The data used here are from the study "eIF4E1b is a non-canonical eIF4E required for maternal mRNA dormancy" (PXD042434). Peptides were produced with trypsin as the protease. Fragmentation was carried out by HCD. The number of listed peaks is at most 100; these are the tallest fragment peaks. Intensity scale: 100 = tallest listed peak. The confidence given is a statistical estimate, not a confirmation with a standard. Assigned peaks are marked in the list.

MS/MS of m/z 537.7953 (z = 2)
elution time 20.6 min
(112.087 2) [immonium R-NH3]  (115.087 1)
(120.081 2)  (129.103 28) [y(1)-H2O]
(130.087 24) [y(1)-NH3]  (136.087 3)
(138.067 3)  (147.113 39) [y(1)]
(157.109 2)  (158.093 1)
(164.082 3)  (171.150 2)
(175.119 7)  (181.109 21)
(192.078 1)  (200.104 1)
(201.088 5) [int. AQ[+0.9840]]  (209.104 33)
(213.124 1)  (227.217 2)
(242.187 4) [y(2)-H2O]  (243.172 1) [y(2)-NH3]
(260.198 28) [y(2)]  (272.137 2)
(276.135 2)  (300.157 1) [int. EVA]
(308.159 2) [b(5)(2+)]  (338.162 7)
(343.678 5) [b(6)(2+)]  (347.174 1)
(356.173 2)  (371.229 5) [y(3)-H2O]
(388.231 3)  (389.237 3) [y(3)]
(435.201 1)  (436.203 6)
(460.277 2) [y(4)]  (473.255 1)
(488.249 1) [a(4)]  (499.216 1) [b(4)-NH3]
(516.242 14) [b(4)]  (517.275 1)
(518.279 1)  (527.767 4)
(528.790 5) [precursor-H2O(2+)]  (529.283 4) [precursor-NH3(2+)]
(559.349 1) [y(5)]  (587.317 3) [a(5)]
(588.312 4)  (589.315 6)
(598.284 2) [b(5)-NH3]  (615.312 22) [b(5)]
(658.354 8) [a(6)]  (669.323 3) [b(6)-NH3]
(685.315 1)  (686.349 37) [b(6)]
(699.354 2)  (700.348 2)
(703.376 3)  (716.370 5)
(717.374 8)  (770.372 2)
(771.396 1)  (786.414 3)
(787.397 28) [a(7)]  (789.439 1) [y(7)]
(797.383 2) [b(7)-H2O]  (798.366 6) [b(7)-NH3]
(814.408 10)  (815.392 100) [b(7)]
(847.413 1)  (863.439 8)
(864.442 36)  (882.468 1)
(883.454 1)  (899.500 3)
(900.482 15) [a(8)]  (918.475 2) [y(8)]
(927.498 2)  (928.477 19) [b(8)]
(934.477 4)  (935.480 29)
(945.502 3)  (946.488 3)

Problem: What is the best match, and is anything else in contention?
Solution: RETEVAQ[+0.9840]LK
Estimated confidence: 99%

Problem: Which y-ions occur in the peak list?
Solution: y1, y2, y3, y4, y5, y7 and y8.

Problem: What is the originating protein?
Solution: Myosin-9 isoform X1 (myh9b, A0AC58J082), residues 1168 to 1176.